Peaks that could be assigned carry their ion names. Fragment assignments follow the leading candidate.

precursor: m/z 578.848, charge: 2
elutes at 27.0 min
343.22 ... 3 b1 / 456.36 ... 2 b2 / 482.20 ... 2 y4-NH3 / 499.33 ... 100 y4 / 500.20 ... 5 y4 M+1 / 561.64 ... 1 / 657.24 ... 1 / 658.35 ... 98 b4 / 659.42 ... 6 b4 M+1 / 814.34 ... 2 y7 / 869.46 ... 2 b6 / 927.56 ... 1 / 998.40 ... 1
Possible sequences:
1) [TMT6plex]-ILSDPNIR, 98%
PTMs: a TMT 6/10/11-plex tag on the N-terminus | Observed mass: 1155.681 Da | Stretches of unproven order: S3-D4, P5-N6, I7-R8

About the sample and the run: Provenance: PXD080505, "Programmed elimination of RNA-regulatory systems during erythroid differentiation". The study's record names Homo sapiens and Mus musculus. The study asks how the CTLH (GID) ubiquitin ligase complex, directed by YPEL5, eliminates RNA-regulatory proteins during late erythropoiesis. These runs are the 12 basic reversed-phase fractions of one TMT-multiplexed proteomics experiment on sorted blood reticulocytes, apparently comparing mice deficient in UBE2H or MAEA (CTLH pathway components) with controls. Conditions of this sample: material: sorted blood reticulocytes; method: TMT multiplexed, SPS-MS3 with FAIMS; fraction: BPRP fraction 07. Protein digestion was performed with trypsin. Fragmentation: CID. The fragment scans are low resolution (about ±0.5 m/z).